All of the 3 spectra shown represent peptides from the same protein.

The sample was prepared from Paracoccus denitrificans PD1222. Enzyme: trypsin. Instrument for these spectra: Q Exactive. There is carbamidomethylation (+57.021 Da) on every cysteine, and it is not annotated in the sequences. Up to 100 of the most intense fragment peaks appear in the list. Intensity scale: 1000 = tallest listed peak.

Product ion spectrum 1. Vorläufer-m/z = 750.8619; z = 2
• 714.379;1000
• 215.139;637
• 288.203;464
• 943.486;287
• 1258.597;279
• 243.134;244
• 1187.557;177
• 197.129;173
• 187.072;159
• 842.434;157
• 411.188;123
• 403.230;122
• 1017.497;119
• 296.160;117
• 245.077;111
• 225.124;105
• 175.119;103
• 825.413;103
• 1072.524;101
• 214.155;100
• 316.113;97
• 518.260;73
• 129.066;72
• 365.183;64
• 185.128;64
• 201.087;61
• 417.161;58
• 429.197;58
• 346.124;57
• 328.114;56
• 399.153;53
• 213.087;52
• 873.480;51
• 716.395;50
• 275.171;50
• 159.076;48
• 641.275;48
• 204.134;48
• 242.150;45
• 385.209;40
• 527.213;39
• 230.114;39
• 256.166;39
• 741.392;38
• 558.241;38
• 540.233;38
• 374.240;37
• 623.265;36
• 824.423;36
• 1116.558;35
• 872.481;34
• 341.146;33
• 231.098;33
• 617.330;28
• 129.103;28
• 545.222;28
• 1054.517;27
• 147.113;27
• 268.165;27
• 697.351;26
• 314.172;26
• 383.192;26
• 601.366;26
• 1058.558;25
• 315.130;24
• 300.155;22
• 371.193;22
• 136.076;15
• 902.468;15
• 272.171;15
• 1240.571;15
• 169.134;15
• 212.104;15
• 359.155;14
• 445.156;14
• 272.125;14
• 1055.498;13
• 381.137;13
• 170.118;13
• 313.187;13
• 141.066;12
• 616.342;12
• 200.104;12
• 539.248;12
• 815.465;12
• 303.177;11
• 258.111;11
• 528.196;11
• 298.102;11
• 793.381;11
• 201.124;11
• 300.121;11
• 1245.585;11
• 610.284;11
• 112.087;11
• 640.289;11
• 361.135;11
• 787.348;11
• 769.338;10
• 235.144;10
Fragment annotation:
  112.09 imm R-NH3
  159.08 internal AD-CO
  169.13 internal PV-CO
  175.12 y1
  185.13 internal IA
  187.07 internal AD
  197.13 internal PV
  212.10 internal TQ-H2O
  213.09 internal ET-H2O
  215.14 a2
  225.12 b2-H2O
  230.11 internal TQ
  231.10 internal ET
  243.13 b2
  245.08 internal DE
  288.20 y2
  296.16 b3-H2O
  298.10 internal ADE-H2O
  300.16 internal IAD
  314.17 b3
  316.11 internal ADE
  328.11 internal DET-H2O
  341.15 internal ETQ-H2O
  346.12 internal DET
  359.16 internal ETQ
  403.23 y3
  411.19 b4-H2O
  417.16 internal ADET
  429.20 b4
  518.26 y4
  540.23 b5-H2O
  558.24 b5
  617.33 y5
  641.28 b6-H2O
  697.35 y6-NH3
  714.38 y6
  769.34 b7-H2O
  787.35 b7
  824.42 y7-H2O
  825.41 y7-NH3
  842.43 y7
  943.49 y8
  1054.52 y9-H2O
  1055.50 y9-NH3
  1072.52 y9
  1187.56 y10
  1240.57 y11-H2O
  1258.60 y11
Likeliest peptide: EIADETQPVDDLR [almost certain, 99%]
Probably mixed in: QIAENAGVDGAVVAGK, charge 2, m/z 749.90; its peaks: y1 147.11, y2 204.13, b2 242.15, y3 275.17, b3 313.19, y4 374.24, y7 601.37, y8 716.40, y9 815.47, y10 872.48

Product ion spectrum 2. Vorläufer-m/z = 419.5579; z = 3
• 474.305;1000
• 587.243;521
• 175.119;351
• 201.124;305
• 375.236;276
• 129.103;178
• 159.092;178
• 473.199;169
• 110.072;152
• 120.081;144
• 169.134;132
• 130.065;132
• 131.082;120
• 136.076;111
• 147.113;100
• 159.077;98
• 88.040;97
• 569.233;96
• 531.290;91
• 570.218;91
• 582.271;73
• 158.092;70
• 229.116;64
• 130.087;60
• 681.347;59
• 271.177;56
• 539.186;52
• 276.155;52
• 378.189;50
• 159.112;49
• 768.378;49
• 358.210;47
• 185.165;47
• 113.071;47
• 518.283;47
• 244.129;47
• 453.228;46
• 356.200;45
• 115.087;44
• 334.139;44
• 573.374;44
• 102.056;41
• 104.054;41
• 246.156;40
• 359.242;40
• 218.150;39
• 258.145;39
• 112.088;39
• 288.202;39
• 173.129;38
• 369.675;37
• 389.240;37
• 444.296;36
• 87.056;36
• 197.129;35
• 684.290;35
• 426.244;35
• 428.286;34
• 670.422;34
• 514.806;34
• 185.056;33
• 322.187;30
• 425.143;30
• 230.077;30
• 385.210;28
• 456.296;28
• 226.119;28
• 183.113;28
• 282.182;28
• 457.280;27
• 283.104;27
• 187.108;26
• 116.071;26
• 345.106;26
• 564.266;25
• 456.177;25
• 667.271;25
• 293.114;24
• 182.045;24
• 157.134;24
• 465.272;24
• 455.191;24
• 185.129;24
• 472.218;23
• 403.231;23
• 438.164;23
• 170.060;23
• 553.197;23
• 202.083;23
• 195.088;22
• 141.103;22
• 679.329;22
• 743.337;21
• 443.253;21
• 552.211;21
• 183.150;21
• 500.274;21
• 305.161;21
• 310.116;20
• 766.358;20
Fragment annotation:
  87.06 imm N
  88.04 a1
  112.09 imm R-NH3
  158.09 y1-NH3
  159.11 internal VS-CO
  169.13 internal PV-CO
  173.13 internal SL-CO
  175.12 y1
  183.11 internal SL-H2O
  187.11 internal VS
  197.13 internal PV
  201.12 internal SL
  202.08 a2
  230.08 b2
  244.13 internal DK
  271.18 y2-NH3
  288.20 y2
  334.14 b6-NH3(2+)
  345.11 b3
  358.21 y3-NH3
  375.24 y3
  455.19 b4-H2O
  456.18 b4-NH3
  456.30 y4-H2O
  457.28 y4-NH3
  472.22 internal NDKN
  473.20 b4
  474.31 y4
  569.23 b5-H2O
  570.22 b5-NH3
  573.37 y5
  587.24 b5
  667.27 b6-NH3
  670.42 y6
  684.29 b6
Likeliest peptide: DNDKNPVVSLR [almost certain, 99%]

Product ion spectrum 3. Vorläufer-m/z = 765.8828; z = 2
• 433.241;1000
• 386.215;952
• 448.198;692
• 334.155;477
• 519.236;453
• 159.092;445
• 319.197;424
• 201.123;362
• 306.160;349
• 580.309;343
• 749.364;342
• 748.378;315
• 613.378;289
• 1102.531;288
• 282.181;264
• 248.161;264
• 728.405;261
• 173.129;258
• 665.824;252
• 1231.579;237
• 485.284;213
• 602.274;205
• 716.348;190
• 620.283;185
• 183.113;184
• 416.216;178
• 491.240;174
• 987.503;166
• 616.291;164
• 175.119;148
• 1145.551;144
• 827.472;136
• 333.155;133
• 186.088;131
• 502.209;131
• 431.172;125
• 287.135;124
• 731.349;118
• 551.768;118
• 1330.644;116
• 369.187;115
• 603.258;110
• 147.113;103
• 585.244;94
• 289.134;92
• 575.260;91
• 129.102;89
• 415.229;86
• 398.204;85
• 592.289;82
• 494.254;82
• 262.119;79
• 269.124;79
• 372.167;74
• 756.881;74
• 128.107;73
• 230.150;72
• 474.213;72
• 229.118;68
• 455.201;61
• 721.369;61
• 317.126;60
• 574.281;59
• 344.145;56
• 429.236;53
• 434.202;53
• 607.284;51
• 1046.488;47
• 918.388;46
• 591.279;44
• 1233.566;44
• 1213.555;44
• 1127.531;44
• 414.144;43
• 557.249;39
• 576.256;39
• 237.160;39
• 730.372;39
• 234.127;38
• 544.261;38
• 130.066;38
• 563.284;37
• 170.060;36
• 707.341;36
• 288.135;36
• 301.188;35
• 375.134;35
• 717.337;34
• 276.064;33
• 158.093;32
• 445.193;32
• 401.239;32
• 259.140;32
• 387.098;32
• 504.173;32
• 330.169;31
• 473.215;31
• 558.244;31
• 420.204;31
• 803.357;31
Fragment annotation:
  158.09 y1-NH3
  173.13 a2
  175.12 y1
  183.11 b2-H2O
  201.12 b2
  282.18 b3-H2O
  330.17 internal TVE
  344.15 internal VED
  369.19 y3-NH3
  375.13 internal DCV
  386.22 y3
  401.24 a4
  429.24 b4
  445.19 internal TVED
  485.28 y4
  494.25 y8(2+)
  504.17 internal VEDC
  544.26 b5
  551.77 y9(2+)
  607.28 y10-H2O(2+)
  613.38 y5
  616.29 y10(2+)
  665.82 y11(2+)
  707.34 y12-H2O(2+)
  716.35 y12(2+)
  728.41 y6
  756.88 parent-H2O(2+)
  803.36 b7
  827.47 y7
  918.39 b8
  987.50 y8
  1046.49 b9
  1102.53 y9
  1127.53 b10-H2O
  1145.55 b10
  1213.56 y10-H2O
  1231.58 y10
  1330.64 y11
Likeliest peptide: VTVEDCVDKVPNR [almost certain, 99%]

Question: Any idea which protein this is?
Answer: DNA-directed RNA polymerase subunit omega (rpoZ, A1B1V8).

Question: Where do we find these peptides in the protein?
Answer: VTVEDCVDKVPNR (4-16), DNDKNPVVSLR (41-51), EIADETQPVDDLR (52-64).

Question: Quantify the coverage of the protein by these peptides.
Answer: They account for 37 of the protein's 118 residues (31%).